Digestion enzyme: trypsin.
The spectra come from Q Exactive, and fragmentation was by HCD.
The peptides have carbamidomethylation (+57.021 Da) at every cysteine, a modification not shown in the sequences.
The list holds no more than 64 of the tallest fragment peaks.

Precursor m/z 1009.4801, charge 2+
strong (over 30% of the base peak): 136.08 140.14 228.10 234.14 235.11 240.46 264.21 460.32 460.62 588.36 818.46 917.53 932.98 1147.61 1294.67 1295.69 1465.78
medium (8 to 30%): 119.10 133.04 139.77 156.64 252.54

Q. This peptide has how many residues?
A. Residue count: 18.

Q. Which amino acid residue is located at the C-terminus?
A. K (lysine).

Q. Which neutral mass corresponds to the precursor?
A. A neutral mass of 2016.946 Da follows from (m/z − 1.00728) × 2.

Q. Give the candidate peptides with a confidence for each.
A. YASCAGNFTEVTEQLLSK, probability 99%

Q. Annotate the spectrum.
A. 133.04 (immonium C(cam)), 136.08 (immonium Y), 234.14 (y2), 235.11 (b2), 460.32 (y4), 588.36 (y5), 818.46 (y7), 917.53 (y8), 1147.61 (y10), 1294.67 (y11), 1465.78 (y13)

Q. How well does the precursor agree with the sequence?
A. Using the theoretical m/z of 1009.4804, one obtains an error of -0.3 ppm.

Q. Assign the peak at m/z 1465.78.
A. At m/z 1465.78 the ion is y13, which denotes the last 13 residues (GNFTEVTEQLLSK), charge 1+.

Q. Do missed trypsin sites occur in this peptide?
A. No, none.

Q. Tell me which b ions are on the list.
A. b2.